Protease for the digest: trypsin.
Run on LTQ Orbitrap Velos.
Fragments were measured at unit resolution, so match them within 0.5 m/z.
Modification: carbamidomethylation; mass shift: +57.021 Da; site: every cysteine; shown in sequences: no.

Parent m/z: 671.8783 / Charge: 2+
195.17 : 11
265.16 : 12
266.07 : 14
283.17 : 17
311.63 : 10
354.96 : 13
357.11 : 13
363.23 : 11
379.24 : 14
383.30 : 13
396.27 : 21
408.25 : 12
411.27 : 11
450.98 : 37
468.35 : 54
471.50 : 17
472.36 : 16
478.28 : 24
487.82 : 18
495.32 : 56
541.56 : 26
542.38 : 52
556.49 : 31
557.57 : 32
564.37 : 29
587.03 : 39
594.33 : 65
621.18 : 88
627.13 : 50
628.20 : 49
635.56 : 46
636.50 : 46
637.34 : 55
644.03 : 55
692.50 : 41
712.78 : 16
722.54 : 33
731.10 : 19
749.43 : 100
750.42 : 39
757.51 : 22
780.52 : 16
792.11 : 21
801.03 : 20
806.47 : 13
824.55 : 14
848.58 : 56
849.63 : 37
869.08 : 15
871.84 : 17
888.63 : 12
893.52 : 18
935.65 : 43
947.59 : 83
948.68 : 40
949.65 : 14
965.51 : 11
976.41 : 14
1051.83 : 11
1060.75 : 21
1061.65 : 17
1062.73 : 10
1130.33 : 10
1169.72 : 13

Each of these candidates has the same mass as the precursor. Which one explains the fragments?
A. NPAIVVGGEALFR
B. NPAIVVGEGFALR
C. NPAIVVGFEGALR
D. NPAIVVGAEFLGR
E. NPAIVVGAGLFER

E, i.e. NPAIVVGAGLFER. Looking at matched b and y ions, we get 10 for A, 10 for B, 9 for C, 11 for D and 13 for E.

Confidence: 99%
Labelled peaks: 195.17: b2-NH3, 265.16: b3-H2O, 266.07: b3-NH3, 283.17: b3, 379.24: b4-NH3, 396.27: b4, 478.28: b5-NH3, 495.32: b5, 564.37: y4, 594.33: b6, 621.18: y5, 692.50: y6, 722.54: b8, 749.43: y7, 750.42: y7 iso1, 848.58: y8, 849.63: y8 iso1, 947.59: y9, 948.68: y9 iso1, 1060.75: y10, 1061.65: y10 iso1